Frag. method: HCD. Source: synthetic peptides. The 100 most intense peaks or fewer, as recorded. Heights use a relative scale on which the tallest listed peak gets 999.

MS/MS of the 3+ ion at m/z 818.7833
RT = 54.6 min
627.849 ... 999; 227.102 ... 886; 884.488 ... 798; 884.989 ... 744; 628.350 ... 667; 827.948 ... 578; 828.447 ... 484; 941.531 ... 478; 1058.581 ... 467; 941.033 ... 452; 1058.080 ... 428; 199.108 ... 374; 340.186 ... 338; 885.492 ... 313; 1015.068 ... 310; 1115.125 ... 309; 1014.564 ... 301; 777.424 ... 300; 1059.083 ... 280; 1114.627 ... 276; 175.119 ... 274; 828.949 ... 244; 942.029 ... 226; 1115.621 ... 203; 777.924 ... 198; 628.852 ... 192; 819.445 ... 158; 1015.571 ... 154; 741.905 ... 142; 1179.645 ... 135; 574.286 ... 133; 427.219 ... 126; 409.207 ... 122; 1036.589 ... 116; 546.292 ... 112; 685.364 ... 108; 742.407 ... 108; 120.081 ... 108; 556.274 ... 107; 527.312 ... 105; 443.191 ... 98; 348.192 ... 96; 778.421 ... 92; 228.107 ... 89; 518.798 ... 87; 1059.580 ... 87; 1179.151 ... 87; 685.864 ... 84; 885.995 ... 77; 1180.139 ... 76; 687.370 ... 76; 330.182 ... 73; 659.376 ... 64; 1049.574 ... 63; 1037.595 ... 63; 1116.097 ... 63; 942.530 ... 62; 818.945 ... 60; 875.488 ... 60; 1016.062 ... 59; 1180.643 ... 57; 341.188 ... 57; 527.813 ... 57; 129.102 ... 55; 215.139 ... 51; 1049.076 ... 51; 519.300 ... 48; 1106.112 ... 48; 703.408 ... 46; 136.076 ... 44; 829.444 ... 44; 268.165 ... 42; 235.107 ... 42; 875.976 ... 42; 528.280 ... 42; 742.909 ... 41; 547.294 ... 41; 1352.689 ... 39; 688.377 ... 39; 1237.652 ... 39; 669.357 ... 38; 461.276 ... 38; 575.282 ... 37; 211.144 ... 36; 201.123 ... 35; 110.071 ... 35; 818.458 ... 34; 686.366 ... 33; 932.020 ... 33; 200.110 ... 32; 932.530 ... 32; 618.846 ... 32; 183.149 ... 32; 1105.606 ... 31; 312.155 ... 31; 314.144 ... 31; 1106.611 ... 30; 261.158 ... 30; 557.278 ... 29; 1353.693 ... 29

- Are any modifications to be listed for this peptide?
  None to report.

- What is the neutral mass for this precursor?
  First m/z − 1.00728, then × 3: 2453.328 Da.

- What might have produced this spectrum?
  PELSFILTALDGGSPPRSGTALVR (0.99)

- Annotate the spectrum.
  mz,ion
175.12,y1 +R
703.41,y7
527.31,y10^2 +PPR
627.85,y13^2 +GGS
685.36,y14^2 +D
741.91,y15^2 +L
777.42,y16^2 +A
827.95,y17^2 +T
884.49,y18^2 +L
941.03,y19^2 +I
1014.56,y20^2 +F
1058.08,y21^2 +S
1114.63,y22^2 +L
1179.15,y23^2 +E
227.10,b2 +PE
340.19,b3 +L
427.22,b4 +S
574.29,b5 +F
687.37,b6 +I
1036.59,y10-17
518.80,y10-17^2
618.85,y13-18^2
1352.69,y14-17
875.49,y18-18^2
875.98,y18-17^2
932.02,y19-18^2
1049.08,y21-18^2
1106.11,y22-17^2
409.21,b4-18
556.27,b5-18
669.36,b6-18
199.11,a2
546.29,a5
659.38,a6
201.12,internal LS
215.14,internal LT
235.11,internal SF
261.16,internal FI
330.18,internal LSF-18
348.19,internal LSF
461.28,internal LSFI
120.08,Imm-F
200.11,a2 13C
228.11,b2 13C
341.19,b3 13C
519.30,y10-17^2 13C
527.81,y10^2 13C
547.29,a5 13C
557.28,b5-18 13C
628.35,y13^2 13C
628.85,y13^2 13C2
685.86,y14^2 13C
686.37,y14^2 13C2
688.38,b6 13C
742.41,y15^2 13C
742.91,y15^2 13C2
777.92,y16^2 13C
778.42,y16^2 13C2
828.45,y17^2 13C
828.95,y17^2 13C2
829.44,y17^2 13C3
884.99,y18^2 13C
885.49,y18^2 13C2
886.00,y18^2 13C3
932.53,y19-18^2 13C
941.53,y19^2 13C
942.03,y19^2 13C2
942.53,y19^2 13C3
1015.07,y20^2 13C
1015.57,y20^2 13C2
1037.60,y10-17 13C
1049.57,y21-18^2 13C
1058.58,y21^2 13C
1059.08,y21^2 13C2
1059.58,y21^2 13C3
1106.61,y22-17^2 13C
1115.13,y22^2 13C
1115.62,y22^2 13C2
1179.65,y23^2 13C
1180.14,y23^2 13C2
1180.64,y23^2 13C3
1353.69,y14-17 13C

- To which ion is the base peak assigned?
  For m/z 627.849, the assignment is y13^2: the last 13 residues (GGSPPRSGTALVR), charge 2+.

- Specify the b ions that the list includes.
  b2, b3, b4, b5 and b6.

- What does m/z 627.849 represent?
  What appears at m/z 627.849 is y13^2, namely the last 13 residues (GGSPPRSGTALVR), charge 2+.